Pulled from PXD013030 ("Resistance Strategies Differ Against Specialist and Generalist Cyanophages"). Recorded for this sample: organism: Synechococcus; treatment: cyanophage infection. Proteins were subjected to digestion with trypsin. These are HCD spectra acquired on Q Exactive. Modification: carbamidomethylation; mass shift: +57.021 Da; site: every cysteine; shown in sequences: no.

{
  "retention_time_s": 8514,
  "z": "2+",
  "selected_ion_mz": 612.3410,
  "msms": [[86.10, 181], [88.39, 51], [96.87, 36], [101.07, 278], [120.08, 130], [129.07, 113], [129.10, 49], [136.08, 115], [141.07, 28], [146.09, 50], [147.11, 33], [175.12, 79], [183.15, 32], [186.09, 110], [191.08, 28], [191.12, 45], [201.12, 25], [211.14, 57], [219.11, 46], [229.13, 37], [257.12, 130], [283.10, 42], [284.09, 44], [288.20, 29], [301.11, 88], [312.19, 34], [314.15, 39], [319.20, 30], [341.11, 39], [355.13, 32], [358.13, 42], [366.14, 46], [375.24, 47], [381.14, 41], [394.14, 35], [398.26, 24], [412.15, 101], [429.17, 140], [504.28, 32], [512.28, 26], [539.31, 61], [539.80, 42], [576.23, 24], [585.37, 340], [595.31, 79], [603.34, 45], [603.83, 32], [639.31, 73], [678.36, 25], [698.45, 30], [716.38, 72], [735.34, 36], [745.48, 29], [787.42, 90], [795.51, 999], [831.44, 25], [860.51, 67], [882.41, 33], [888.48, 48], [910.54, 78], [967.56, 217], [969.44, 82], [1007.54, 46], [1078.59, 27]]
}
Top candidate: AGQGDPLPLSLR
Reliability: very strong
Modified residues: none | Calculated monoisotopic mass: 1222.6670 Da | Precursor error: +0.4 ppm | Neutral mass: 1222.667 Da | Peptide ends: one end was not made by the enzyme | Order not fixed by the main ion series: A1-G2, P8-L9
Fragment annotation: 86.10: imm(L/I); 101.07: a2; 129.07: b2; 175.12: y1; 183.15: internal PL-28; 186.09: internal GQ; 201.12: internal LS; 211.14: internal PL; 229.13: a3; 257.12: b3; 288.20: y2; 301.11: internal QGD; 314.15: b4; 358.13: internal GQGD; 375.24: y3; 398.26: y7^2; 412.15: b5-17; 429.17: b5; 539.31: y10-18^2; 539.80: y10-17^2; 585.37: y5; 603.34: parent-18^2; 603.83: parent-17^2; 639.31: b7; 698.45: y6; 795.51: y7; 831.44: b9-18; 910.54: y8; 967.56: y9; 1078.59: y10-17